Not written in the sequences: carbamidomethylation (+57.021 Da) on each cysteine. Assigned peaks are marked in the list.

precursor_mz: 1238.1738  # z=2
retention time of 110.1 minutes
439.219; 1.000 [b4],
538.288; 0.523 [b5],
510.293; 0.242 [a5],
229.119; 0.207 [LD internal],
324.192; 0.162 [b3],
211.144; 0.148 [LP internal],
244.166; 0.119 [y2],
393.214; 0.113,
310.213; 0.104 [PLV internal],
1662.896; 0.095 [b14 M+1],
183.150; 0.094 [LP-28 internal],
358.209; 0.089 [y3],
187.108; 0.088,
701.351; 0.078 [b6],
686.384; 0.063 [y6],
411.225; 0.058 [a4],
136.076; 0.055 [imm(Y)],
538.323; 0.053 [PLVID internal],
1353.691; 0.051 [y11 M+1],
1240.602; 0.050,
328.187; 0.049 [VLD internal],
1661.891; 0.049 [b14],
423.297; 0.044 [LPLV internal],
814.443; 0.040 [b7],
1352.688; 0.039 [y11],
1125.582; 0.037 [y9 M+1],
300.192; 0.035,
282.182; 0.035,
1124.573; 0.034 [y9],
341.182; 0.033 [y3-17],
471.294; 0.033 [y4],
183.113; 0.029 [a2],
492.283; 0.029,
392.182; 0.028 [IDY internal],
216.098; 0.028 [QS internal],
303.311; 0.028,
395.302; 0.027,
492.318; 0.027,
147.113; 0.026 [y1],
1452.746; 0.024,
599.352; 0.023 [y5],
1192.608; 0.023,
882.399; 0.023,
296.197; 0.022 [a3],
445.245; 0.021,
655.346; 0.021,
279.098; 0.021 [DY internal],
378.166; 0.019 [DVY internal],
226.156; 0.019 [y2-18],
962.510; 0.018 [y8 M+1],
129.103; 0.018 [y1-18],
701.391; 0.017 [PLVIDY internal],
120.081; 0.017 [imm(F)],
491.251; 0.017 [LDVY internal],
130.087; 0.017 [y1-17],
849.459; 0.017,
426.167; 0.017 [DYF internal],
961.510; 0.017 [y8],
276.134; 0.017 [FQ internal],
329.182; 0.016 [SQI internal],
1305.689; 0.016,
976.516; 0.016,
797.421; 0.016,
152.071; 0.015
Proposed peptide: [-17.0265]-QVLDVYLPLVIDYFQSQINPK
Probability: 90%
Modifications: cyclisation to pyroglutamate on the N-terminus | Theoretical neutral mass: 2474.3097 Da | Mass error: +9.4 ppm | Explained intensity: 86% | Bonds covered: 15 of 20 | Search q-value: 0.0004 | From protein: Pulmonary surfactant-associated protein B (Sftpb, P50405) | Neutral mass: 2474.333 Da | Residues the ladder does not order: Q1-L3, P8-V10, I11-D12

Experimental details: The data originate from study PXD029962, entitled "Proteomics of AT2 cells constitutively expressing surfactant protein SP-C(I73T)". The sample under study is from Mus musculus. Proteomic comparison of isolated lung alveolar type 2 cells from postnatal day 21 mice. Mice carry the surfactant protein C I73T knock-in mutation, with or without AT2-specific Emc3 deletion, and are compared with controls. The aim is to see how Emc3 loss changes the proteome altered by the mutation. Sample conditions: strain: C57BL/6J; material: isolated lung alveolar type 2 cells; genotype: wild type (WT/CreERT). Enzyme used for proteolysis: trypsin. Fragmentation by HCD; spectra measured on Q Exactive HF.